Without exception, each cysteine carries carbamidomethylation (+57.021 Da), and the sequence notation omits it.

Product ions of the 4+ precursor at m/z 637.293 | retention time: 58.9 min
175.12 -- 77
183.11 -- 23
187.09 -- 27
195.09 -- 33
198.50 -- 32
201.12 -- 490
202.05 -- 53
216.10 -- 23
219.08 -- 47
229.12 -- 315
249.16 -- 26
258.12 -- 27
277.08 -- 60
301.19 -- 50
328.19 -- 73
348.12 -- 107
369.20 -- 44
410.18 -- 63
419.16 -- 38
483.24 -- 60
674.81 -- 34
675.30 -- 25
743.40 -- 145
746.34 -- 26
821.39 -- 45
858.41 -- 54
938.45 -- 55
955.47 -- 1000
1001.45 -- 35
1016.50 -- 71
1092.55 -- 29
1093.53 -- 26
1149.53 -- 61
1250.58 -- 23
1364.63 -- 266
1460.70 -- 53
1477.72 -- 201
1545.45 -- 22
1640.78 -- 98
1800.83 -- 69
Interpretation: DLVAM(ox)EACYINTGHPDFLNGHR
Conf.: 0.99
Other possibilities: none close
Chemical formula: C109H164N32O35S2 | Calculated mass: 2545.1478 Da | Explained intensity: 86% | Bond coverage: 15 of 21 | Measured neutral mass: 2545.143 Da | Order not shown by the fragments: D1-L2, A4-E6, F17-L18, G20-R22
Peak labels:
175.12 -- 77 = ?
183.11 -- 23 = ?
187.09 -- 27 = ?
195.09 -- 33 = GH internal
198.50 -- 32 = ?
201.12 -- 490 = a2
202.05 -- 53 = ?
216.10 -- 23 = NT internal
219.08 -- 47 = AM(ox) internal
229.12 -- 315 = b2
249.16 -- 26 = ?
258.12 -- 27 = ?
277.08 -- 60 = M(ox)E internal
301.19 -- 50 = ?
328.19 -- 73 = b3
348.12 -- 107 = AM(ox)E internal
369.20 -- 44 = y3
410.18 -- 63 = NTGH internal
419.16 -- 38 = AM(ox)EA internal
483.24 -- 60 = y4
674.81 -- 34 = ?
675.30 -- 25 = b6
743.40 -- 145 = y6
746.34 -- 26 = b7
821.39 -- 45 = ?
858.41 -- 54 = y7
938.45 -- 55 = y8-17
955.47 -- 1000 = y8
1001.45 -- 35 = ?
1016.50 -- 71 = ?
1092.55 -- 29 = y9
1093.53 -- 26 = ?
1149.53 -- 61 = y10
1250.58 -- 23 = y11
1364.63 -- 266 = y12
1460.70 -- 53 = y13-17
1477.72 -- 201 = y13
1545.45 -- 22 = ?
1640.78 -- 98 = y14
1800.83 -- 69 = y15

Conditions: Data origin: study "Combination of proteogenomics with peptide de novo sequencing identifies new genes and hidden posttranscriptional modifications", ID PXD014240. The sample derives from Sordaria macrospora. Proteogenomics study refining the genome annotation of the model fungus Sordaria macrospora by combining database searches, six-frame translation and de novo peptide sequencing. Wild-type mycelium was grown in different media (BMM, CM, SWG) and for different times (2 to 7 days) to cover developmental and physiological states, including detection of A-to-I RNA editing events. Sample details: strain: R19027 (wild type); genotype: wild type; genome: PRJNA391581; material: mycelium; time: 7 days; medium: BMM liquid medium; method: trypsin digestion, pH 8. Digestion of the proteins employed trypsin.